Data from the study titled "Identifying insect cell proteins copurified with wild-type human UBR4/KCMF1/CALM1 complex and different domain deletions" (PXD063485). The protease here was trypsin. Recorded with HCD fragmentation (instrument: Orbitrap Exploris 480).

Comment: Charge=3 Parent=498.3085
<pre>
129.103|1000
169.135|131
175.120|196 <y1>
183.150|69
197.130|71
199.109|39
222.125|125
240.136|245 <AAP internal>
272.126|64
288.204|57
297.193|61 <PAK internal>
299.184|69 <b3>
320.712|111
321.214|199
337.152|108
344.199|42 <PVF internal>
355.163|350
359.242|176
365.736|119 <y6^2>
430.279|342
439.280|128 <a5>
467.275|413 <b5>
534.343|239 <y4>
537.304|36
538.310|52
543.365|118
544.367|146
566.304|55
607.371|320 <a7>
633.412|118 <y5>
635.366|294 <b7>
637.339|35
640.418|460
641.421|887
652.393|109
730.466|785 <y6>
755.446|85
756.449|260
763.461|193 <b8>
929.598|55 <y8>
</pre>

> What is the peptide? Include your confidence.
RAAPAPAKPVFLVR (near certain, 99%)

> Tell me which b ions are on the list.
b3, b5, b7 and b8.